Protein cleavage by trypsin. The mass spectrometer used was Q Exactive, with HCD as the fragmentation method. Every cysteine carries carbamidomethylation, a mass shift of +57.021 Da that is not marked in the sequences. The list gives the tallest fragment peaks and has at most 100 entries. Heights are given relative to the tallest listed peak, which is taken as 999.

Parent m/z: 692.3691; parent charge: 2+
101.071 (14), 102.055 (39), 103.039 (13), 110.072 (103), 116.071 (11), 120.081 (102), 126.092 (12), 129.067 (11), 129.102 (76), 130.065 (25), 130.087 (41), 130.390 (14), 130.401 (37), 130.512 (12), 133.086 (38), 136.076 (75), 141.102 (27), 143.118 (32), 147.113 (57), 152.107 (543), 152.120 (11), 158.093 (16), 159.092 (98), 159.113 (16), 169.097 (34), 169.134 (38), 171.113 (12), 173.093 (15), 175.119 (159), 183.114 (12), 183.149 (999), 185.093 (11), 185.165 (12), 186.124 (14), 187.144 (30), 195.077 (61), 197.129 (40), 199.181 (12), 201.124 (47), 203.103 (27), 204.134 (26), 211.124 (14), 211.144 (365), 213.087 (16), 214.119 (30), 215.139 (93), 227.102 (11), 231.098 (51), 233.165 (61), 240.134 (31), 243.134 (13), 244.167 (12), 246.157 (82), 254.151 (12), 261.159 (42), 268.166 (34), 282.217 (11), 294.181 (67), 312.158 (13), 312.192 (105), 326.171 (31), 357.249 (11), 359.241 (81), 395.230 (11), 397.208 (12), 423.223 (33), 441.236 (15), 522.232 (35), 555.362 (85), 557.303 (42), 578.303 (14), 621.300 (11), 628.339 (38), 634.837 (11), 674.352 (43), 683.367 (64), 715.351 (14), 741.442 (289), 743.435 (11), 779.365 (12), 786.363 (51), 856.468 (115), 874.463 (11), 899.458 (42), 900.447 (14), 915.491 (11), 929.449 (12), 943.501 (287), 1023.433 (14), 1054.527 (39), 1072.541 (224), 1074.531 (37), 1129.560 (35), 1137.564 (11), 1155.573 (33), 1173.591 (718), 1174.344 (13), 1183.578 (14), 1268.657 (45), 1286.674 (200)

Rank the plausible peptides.
PLTESDWK[+68.0262]IAR (confidence 90%)

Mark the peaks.
m/z 175.119: y1
m/z 246.157: y2
m/z 359.241: y3
m/z 555.362: y4
m/z 741.442: y5
m/z 856.468: y6
m/z 943.501: y7
m/z 1072.541: y8
m/z 1173.591: y9
m/z 1286.674: y10
m/z 211.144: b2
m/z 312.192: b3
m/z 441.236: b4
m/z 158.093: y1-NH3
m/z 1054.527: y8-H2O
m/z 1155.573: y9-H2O
m/z 1268.657: y10-H2O
m/z 634.837: y10-H2O²⁺
m/z 294.181: b3-H2O
m/z 423.223: b4-H2O
m/z 183.149: a2
m/z 683.367: precursor-H2O²⁺
m/z 187.144: int LT-CO
m/z 197.129: int LT-H2O
m/z 203.103: int TE-CO
m/z 213.087: int TE-H2O
m/z 215.139: int LT
m/z 231.098: int TE
m/z 102.055: E immonium
m/z 159.092: W immonium

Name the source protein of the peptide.
Glutathione synthetase (gshB, P58578), residues 246 to 256.

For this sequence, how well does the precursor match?
Calculated m/z: 692.3670; error: +3.1 ppm.

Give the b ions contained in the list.
b2, b3 and b4.